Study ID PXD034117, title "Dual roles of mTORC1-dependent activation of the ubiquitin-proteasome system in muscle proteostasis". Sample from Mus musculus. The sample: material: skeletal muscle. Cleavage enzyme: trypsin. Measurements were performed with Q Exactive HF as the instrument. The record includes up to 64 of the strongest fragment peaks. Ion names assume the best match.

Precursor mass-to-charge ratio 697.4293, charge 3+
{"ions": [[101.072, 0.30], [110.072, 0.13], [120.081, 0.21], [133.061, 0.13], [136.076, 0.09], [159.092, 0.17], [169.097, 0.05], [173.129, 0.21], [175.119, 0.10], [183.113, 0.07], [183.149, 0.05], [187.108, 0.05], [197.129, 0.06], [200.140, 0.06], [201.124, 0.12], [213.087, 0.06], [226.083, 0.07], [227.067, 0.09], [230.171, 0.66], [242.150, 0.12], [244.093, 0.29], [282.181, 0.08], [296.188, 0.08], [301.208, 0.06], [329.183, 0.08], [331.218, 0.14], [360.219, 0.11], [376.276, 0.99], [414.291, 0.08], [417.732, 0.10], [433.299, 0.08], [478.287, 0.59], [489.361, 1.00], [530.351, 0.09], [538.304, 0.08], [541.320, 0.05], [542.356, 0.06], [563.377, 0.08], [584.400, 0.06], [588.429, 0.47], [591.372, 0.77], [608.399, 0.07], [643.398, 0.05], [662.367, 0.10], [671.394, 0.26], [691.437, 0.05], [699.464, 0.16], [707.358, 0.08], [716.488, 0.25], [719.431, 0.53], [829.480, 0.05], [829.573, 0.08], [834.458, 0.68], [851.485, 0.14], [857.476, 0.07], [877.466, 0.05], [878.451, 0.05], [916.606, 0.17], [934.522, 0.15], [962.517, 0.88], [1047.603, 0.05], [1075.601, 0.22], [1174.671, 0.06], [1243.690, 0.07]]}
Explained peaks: y1 = 376.276, y2 = 489.361, y3 = 588.429, y4 = 716.488, y5 = 829.573, y6 = 916.606, b1 = 331.218, b2 = 478.287, b3 = 591.372, b4 = 719.431, b5 = 834.458, b6 = 962.517, b7 = 1075.601, b8 = 1174.671, y4-NH3 = 699.464, b9-H2O = 1243.690, a3 = 563.377, a4 = 691.437, a6 = 934.522, a7 = 1047.603, VS-H2O internal = 169.097, SL-CO internal = 173.129, SL-H2O internal = 183.113, VS internal = 187.108, SL internal = 201.124, LQ internal = 242.150, QD internal = 244.093, SLQ internal = 329.183, Imm-Q = 101.072, Imm-F = 120.081, cleaved tag = 230.171
Peptide: (tmt)-TFLQDQLVSLQVLK(tmt)
Confidence: high
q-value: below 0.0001 | Source protein: Titin (Ttn, A2ASS6) | Residues: 5329-5342 | Taxon: Mus musculus | Neutral mass: 2089.266 Da